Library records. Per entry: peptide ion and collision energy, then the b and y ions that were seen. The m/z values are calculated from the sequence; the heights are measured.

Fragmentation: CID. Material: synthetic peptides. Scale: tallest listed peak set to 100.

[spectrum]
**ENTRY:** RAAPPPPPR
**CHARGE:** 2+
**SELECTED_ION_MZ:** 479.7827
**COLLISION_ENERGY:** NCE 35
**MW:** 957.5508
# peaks
#1 175.119|35% (y1)
#2 198.621|24% (b4++)
#3 228.146|14% (b2)
#4 233.642|12% (y4++)
#5 247.148|100% (b5++)
#6 272.172|15% (y2)
#7 282.169|32% (y5++)
#8 295.674|58% (b6++)
#9 299.183|90% (b3)
#10 330.695|49% (y6++)
#11 344.200|13% (b7++)
#12 366.214|3% (y7++)
#13 369.224|16% (y3)
#14 396.235|70% (b4)
#15 401.732|8% (y8++)
#16 466.277|30% (y4)
#17 493.288|21% (b5)
#18 563.330|30% (y5)
#19 590.341|64% (b6)
#20 660.383|83% (y6)
#21 687.394|14% (b7)
#22 731.420|44% (y7)
#23 784.446|34% (b8)
#24 802.457|89% (y8)

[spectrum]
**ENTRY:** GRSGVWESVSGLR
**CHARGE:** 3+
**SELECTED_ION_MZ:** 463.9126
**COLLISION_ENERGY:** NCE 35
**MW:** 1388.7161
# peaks
#1 175.119|3% (y1)
#2 216.632|1% (y4++)
#3 229.130|3% (b5++)
#4 266.166|2% (y5++)
#5 288.203|4% (y2)
#6 301.162|3% (b3)
#7 309.682|5% (y6++)
#8 322.169|6% (b6++)
#9 345.224|37% (y3)
#10 358.183|3% (b4)
#11 374.203|4% (y7++)
#12 386.690|20% (b7++)
#13 430.206|16% (b8++)
#14 432.257|100% (y4)
#15 457.252|17% (b5)
#16 479.741|54% (b9++)
#17 516.777|2% (y9++)
#18 523.257|32% (b10++)
#19 531.325|10% (y5)
#20 545.288|1% (y10++)
#21 551.767|6% (b11++)
#22 588.804|3% (y11++)
#23 608.309|7% (b12++)
#24 618.357|16% (y6)
#25 643.331|8% (b6)
#26 666.855|2% (y12++)
#27 747.400|2% (y7)
#28 772.374|6% (b7)
#29 859.406|2% (b8)

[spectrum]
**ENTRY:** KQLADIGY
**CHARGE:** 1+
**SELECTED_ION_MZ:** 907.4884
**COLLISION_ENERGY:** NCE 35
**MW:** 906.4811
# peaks
#1 352.187|4% (y3)
#2 370.245|5% (b3)
#3 441.282|10% (b4)
#4 467.214|2% (y4)
#5 538.251|17% (y5)
#6 556.309|39% (b5)
#7 651.335|18% (y6)
#8 669.393|100% (b6)
#9 726.414|29% (b7)
#10 779.393|8% (y7)

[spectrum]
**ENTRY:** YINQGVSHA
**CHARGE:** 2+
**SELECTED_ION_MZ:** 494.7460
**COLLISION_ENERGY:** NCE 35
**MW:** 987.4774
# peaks
#1 227.114|2% (y2)
#2 277.155|27% (b2)
#3 314.146|12% (y3)
#4 356.672|10% (y7++)
#5 391.198|7% (b3)
#6 413.214|8% (y4)
#7 450.222|12% (b8++)
#8 470.236|24% (y5)
#9 519.256|7% (b4)
#10 576.278|2% (b5)
#11 598.294|8% (y6)
#12 675.346|5% (b6)
#13 712.337|100% (y7)
#14 825.421|3% (y8)

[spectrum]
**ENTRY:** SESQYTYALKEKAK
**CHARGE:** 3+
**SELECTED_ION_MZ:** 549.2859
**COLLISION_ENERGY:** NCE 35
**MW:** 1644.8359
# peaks
#1 217.082|8% (b2)
#2 526.311|4% (y9++)
#3 607.843|5% (y10++)
#4 671.872|9% (y11++)
#5 715.388|100% (y12++)
#6 716.466|29% (y6)
#7 750.372|3% (b13++)
#8 779.909|1% (y13++)

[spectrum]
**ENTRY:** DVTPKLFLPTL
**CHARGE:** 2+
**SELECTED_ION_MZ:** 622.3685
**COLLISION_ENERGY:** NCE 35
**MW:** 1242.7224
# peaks
#1 215.103|4% (b2)
#2 233.150|4% (y2)
#3 271.153|1% (b5++)
#4 316.150|10% (b3)
#5 330.202|53% (y3)
#6 401.229|1% (b7++)
#7 413.203|1% (b4)
#8 443.286|11% (y4)
#9 457.771|4% (b8++)
#10 464.797|5% (y8++)
#11 506.297|24% (b9++)
#12 515.321|26% (y9++)
#13 541.298|6% (b5)
#14 556.821|23% (b10++)
#15 590.355|13% (y5)
#16 654.382|4% (b6)
#17 703.439|3% (y6)
#18 801.451|13% (b7)
#19 831.534|2% (y7)
#20 914.535|100% (b8)
#21 928.587|28% (y8)
#22 1011.587|4% (b9)
#23 1029.634|9% (y9)
#24 1112.635|1% (b10)

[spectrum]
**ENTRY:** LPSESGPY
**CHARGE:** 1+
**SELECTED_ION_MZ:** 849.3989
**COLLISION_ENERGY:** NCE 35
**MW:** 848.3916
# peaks
#1 298.176|3% (b3)
#2 336.155|1% (y3)
#3 423.187|42% (y4)
#4 427.219|33% (b4)
#5 552.230|15% (y5)
#6 639.262|33% (y6)
#7 668.325|34% (b7)
#8 736.315|100% (y7)